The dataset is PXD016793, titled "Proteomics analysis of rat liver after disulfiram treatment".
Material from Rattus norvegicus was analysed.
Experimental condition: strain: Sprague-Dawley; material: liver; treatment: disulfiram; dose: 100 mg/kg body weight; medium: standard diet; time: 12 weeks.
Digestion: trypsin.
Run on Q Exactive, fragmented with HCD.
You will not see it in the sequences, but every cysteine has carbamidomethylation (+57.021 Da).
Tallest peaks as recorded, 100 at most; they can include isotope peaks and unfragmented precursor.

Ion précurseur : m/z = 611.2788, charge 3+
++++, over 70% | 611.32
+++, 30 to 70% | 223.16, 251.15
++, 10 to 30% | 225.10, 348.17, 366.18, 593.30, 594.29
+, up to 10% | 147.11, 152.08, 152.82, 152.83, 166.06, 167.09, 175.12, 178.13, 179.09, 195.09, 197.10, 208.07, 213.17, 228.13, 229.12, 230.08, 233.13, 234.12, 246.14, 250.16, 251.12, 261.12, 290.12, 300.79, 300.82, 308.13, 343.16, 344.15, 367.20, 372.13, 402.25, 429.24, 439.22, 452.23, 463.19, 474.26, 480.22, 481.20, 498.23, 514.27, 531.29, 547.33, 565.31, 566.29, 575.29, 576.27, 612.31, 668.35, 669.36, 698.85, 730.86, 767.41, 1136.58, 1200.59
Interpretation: SHM(+15.99)PYTNAM(+15.99)VHEVQR
Posterior probability: 0.90
Molecular formula: C76H118N24O25S2
Monoisotopic mass: 1830.8141 Da
Explained intensity: 12%
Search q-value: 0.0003
Protein: Cytochrome P450 2C13, male-specific (Cyp2c13, P20814)
Position in protein: 343-357
Taxon: Rattus norvegicus
Precursor neutral mass: 1830.815 Da
What each peak is: 175.12 -> y1, 197.10 -> a2, 225.10 -> b2, 308.13 -> b3-CH4SO, 372.13 -> b3, 402.25 -> y3, 531.29 -> y4, 668.35 -> y5, 698.85 -> y12-CH4SO(2+), 730.86 -> y12(2+), 767.41 -> y6, 1136.58 -> y10-CH4SO, 1200.59 -> y10